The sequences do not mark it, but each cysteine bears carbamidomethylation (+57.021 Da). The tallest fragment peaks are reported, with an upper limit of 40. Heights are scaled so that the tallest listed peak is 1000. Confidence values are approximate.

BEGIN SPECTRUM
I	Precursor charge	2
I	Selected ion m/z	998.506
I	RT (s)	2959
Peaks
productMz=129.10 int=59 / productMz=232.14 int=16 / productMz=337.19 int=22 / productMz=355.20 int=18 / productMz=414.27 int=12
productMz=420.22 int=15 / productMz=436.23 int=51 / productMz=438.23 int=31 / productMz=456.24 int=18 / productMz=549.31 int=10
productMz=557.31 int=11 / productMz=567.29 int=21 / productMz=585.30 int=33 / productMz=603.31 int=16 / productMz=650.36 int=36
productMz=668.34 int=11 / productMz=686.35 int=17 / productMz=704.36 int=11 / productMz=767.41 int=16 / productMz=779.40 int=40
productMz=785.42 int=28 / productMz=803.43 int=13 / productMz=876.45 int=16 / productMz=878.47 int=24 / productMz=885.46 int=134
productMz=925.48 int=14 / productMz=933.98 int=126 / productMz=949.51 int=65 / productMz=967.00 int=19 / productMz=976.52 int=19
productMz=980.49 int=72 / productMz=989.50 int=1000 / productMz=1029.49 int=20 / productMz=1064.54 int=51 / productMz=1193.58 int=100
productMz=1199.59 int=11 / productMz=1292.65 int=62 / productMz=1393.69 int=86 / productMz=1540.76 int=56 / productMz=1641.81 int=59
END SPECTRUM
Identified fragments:
mz,ion
232.14,y2 +GR
436.23,y4 +GF
549.31,y5 +I
650.36,y6 +T
779.40,y7 +E
878.47,y8 +V
949.51,y9 +A
1064.54,y10 +D
1193.58,y11 +E
1292.65,y12 +V
1393.69,y13 +T
1540.76,y14 +F
1641.81,y15 +T
885.46,y16++ +K
933.98,y17++ +P
355.20,b3 +EPK
456.24,b4 +T
603.31,b5 +F
704.36,b6 +T
803.43,b7 +V
876.45,y16-H2O++
925.48,y17-NH3++
337.19,b3-H2O
438.23,b4-H2O
585.30,b5-H2O
686.35,b6-H2O
785.42,b7-H2O
1029.49,b9-H2O
1199.59,b11-H2O
989.50,p-H2O++
Peptide call: EPKTFTVEDAVETIGFGR
ID confidence: firm
Modifications: none; Calculated monoisotopic mass: 1994.9949 Da; Share of listed intensity explained: 90%; Bonds covered: 15 of 17; Stretches of unproven order: G15-F16, G17-R18

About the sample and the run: Experimental condition: run type: standard. Ions fragmented via HCD. Material: synthetic peptides.